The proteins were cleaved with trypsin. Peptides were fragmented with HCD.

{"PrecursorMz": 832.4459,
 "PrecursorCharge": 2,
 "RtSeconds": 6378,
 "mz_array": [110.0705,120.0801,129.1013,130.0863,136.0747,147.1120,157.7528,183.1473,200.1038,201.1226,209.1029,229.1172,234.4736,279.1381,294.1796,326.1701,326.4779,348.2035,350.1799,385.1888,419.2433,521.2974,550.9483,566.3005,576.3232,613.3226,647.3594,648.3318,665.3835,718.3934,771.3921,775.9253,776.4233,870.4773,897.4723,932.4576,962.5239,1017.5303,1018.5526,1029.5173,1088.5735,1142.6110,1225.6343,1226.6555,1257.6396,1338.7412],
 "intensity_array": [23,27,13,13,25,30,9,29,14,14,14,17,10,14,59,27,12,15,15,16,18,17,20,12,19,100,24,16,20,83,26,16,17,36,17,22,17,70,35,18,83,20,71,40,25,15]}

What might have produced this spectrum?
LDPIHAFVSYNLFK (confidence 99%)

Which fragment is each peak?
* 110.0705 = imm(H)
* 120.0801 = imm(F)
* 129.1013 = y1-H2O
* 130.0863 = y1-NH3
* 136.0747 = imm(Y)
* 147.1120 = y1
* 201.1226 = a2
* 209.1029 = internal-HA
* 229.1172 = b2
* 294.1796 = y2
* 326.1701 = b3
* 348.2035 = internal-PIH
* 576.3232 = b5
* 613.3226 = y10++
* 647.3594 = b6
* 718.3934 = y12++
* 771.3921 = y6
* 776.4233 = b7-H2O
* 870.4773 = y7
* 962.5239 = b9-H2O
* 1017.5303 = y8
* 1088.5735 = y9
* 1225.6343 = y10
* 1257.6396 = b11
* 1338.7412 = y11